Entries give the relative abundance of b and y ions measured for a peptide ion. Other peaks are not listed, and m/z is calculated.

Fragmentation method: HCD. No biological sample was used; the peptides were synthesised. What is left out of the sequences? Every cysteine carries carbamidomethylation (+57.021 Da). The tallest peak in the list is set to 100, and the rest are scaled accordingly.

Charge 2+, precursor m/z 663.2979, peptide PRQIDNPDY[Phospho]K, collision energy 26
147.113: 15% y1+
254.161: 12% b2+
382.220: 5% b3+
390.142: 100% y2+
468.730: 12% b8++
495.304: 10% b4+
505.169: 5% y3+
590.245: 24% b9++
602.222: 35% y4+
610.331: 95% b5+
716.265: 72% y5+
724.374: 45% b6+
821.426: 2% b7+
831.292: 7% y6+
936.453: 87% b8+
944.376: 5% y7+
1072.435: 3% y8+
1179.483: 19% b9+

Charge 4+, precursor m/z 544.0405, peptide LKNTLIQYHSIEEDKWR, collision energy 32
175.119: 27% y1+
242.186: 7% b2+
245.150: 17% y3++
302.664: 41% y4++
356.229: 26% b3+
361.198: 52% y2+
367.185: 4% y5++
400.532: 17% y9+++
431.706: 7% y6++
454.886: 7% y10+++
457.277: 22% b4+
489.293: 40% y3+
497.572: 7% y11+++
531.764: 32% y8++
535.267: 20% y12+++
556.317: 5% b9++
570.361: 30% b5+
572.962: 7% y13+++
599.833: 6% b10++
600.294: 70% y9++
604.320: 28% y4+
606.644: 23% y14+++
681.826: 57% y10++
683.445: 16% b6+
687.357: 17% y16+++
733.363: 35% y5+
745.855: 49% y11++
802.397: 100% y12++
811.504: 6% b7+
858.939: 23% y13++
862.405: 36% y6+
975.489: 16% y7+
1062.521: 45% y8+

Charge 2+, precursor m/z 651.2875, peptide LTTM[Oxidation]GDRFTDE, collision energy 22
148.060: 8% y1+
215.139: 21% b2+
263.087: 27% y2+
316.187: 2% b3+
364.135: 10% y3+
463.222: 7% b4+
469.724: 1% b8++
493.698: 3% y8++
511.203: 6% y4+
520.244: 13% b5+
544.222: 100% y9++
577.761: 53% b10++
594.745: 26% y10++
635.271: 4% b6+
667.305: 8% y5+
782.332: 5% y6+
791.372: 10% b7+
839.353: 34% y7+
938.440: 12% b8+
986.388: 22% y8+
1039.488: 23% b9+
1087.436: 45% y9+
1154.515: 6% b10+
1188.484: 10% y10+

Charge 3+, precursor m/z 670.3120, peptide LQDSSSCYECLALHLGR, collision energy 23
232.140: 1% y2+
242.150: 26% b2+
345.224: 2% y3+
357.177: 6% b3+
444.209: 1% b4+
482.283: 3% y4+
595.367: 3% y5+
616.316: 1% y10++
666.405: 2% y6+
696.332: 3% y11++
739.848: 7% y12++
783.364: 9% y13++
826.880: 16% y14++
884.393: 100% y15++
939.519: 2% y8+
948.422: 6% y16++
1068.562: 1% y9+

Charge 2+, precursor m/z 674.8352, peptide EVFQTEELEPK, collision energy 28
147.113: 4% y1+
229.118: 38% b2+
244.166: 67% y2+
373.208: 13% y3+
376.187: 7% b3+
486.292: 10% y4+
487.245: 6% y8++
504.245: 3% b4+
560.780: 25% y9++
605.293: 2% b5+
615.335: 15% y5+
734.336: 1% b6+
744.377: 29% y6+
845.425: 100% y7+
863.378: 2% b7+
973.484: 35% y8+
976.462: 2% b8+
1105.505: 2% b9+
1120.552: 52% y9+

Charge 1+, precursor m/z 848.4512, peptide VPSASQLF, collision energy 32
166.086: 29% y1+
197.128: 50% b2+
279.170: 22% y2+
284.160: 48% b3+
355.198: 67% b4+
407.229: 7% y3+
442.230: 47% b5+
494.261: 6% y4+
570.288: 100% b6+
683.372: 54% b7+
749.383: 55% y7+

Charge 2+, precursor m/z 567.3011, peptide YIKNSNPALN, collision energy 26
133.061: 69% y1+
246.145: 63% y2+
277.155: 25% b2+
360.687: 13% b6++
405.250: 2% b3+
409.214: 63% b7++
414.235: 44% y4+
444.732: 59% b8++
501.274: 13% b9++
519.293: 3% b4+
528.278: 2% y5+
606.325: 3% b5+
720.367: 72% b6+
729.353: 2% y7+
857.448: 50% y8+
888.457: 100% b8+
970.532: 3% y9+
1001.541: 40% b9+

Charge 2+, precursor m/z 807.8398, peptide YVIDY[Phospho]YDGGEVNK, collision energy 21
147.113: 2% y1+
261.156: 13% y2+
263.139: 49% b2+
360.224: 3% y3+
376.223: 15% b3+
491.250: 9% b4+
603.310: 15% y6+
676.774: 100% y11++
718.337: 11% y7+
726.308: 9% y12++
734.280: 11% b5+
881.400: 21% y8+
1012.370: 9% b7+
1069.391: 3% b8+
1124.430: 15% y9+
1239.457: 49% y10+
1255.455: 4% b10+
1352.541: 49% y11+
1354.524: 5% b11+